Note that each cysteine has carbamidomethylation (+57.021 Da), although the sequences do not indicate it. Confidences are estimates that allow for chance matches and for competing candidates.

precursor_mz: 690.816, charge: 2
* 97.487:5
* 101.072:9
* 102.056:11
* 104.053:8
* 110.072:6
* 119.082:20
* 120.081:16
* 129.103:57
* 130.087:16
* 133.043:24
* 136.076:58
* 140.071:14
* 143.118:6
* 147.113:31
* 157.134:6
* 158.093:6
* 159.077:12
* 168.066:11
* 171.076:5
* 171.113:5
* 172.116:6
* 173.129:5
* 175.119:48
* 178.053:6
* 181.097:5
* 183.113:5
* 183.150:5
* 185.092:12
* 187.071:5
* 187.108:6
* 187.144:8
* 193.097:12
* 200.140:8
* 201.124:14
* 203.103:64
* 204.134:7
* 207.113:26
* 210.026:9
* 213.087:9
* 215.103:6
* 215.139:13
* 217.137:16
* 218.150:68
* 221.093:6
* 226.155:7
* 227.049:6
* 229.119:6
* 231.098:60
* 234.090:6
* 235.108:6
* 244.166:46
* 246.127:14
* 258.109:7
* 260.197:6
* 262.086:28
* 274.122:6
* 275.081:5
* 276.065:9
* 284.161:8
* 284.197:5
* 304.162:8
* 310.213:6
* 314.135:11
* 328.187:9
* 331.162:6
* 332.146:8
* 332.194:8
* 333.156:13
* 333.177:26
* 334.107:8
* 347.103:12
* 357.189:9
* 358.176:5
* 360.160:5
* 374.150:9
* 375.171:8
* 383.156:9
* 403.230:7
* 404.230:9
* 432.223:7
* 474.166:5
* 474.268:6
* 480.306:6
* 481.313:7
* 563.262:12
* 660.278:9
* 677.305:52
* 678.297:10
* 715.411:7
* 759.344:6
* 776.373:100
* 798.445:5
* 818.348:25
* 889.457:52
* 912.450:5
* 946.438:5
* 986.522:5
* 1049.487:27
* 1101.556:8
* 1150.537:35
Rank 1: TETCLVNCVER 0.99
Modified residues: only the fixed ones; Elemental formula: C54H93N17O21S2; Monoisotopic mass: 1379.6173 Da; Matched intensity: 38%; Bonds covered: 9 of 10; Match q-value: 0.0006
Fragment matches: y1 +R 175.119, y2 +E 304.162, y3 +V 403.230, y4 +C 563.262, y5 +N 677.305, y6 +V 776.373, y7 +L 889.457, y8 +C 1049.487, y9 +T 1150.537, b2 +TE 231.098, b3 +T 332.146, y1-NH3 158.093, y5-NH3 660.278, y6-NH3 759.344, b2-H2O 213.087, b3-H2O 314.135, b4-H2O 474.166, a2 203.103, int. VNC 374.150, int. TCL 375.171, Imm-E 102.056, Imm-C(cam) 133.043

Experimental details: Digestion: trypsin. The fragmentation method was HCD, and the measurements were made on Q Exactive.